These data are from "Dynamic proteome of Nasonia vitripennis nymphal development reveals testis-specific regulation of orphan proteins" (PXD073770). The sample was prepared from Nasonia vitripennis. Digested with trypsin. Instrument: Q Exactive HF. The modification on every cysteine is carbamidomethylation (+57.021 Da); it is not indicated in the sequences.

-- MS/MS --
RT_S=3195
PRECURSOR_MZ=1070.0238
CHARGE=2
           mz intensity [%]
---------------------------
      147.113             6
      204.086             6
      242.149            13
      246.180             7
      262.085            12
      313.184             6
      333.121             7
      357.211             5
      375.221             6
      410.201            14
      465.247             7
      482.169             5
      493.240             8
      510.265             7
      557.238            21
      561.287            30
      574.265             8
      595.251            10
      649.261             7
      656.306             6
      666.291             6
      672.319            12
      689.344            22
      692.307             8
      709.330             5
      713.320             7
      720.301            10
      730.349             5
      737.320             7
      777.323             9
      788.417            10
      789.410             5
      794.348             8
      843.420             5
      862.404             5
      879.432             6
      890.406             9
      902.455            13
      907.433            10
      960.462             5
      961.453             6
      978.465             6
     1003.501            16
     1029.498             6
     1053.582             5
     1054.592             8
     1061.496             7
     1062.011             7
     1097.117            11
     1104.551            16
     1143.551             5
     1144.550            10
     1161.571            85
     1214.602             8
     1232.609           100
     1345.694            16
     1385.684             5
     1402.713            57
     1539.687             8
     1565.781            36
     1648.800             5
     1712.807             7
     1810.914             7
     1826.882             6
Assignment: AGIANM(+15.99)YGIAGTTNVQGEEVK (firm)
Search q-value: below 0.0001
Source protein: Fructose-1,6-bisphosphatase isozyme 2 (100114529, A0A7M7IPB6)
Protein positions: 54-74
Measured neutral mass: 2138.033 Da
Residues whose order the peaks leave open: A1-I3, G17-E18
Peak labels: y1 = 147.113; b3 = 242.149; y2 = 246.180; NM(+15.99) internal = 262.085; b4 = 313.184; ANM(+15.99) internal = 333.121; y3-H2O = 357.211; y3 = 375.221; b5-NH3 = 410.201; NM(+15.99)YG internal = 482.169; b6-CH4SO = 510.265; b6-NH3 = 557.238; y5 = 561.287; b6 = 574.265; y6-NH3 = 672.319; y6 = 689.344; a7 = 709.330; b7-NH3 = 720.301; b8-CH4SO = 730.349; b7 = 737.320; b8-NH3 = 777.323; y7 = 788.417; b8 = 794.348; a9 = 879.432; b9-NH3 = 890.406; y8 = 902.455; b9 = 907.433; b10-H2O = 960.462; b10 = 978.465; y9 = 1003.501; y10 = 1104.551; y11-H2O = 1143.551; y11-NH3 = 1144.550; y11 = 1161.571; y12-H2O = 1214.602; y12 = 1232.609; y13 = 1345.694; y14-NH3 = 1385.684; y14 = 1402.713; y15 = 1565.781; y16 = 1712.807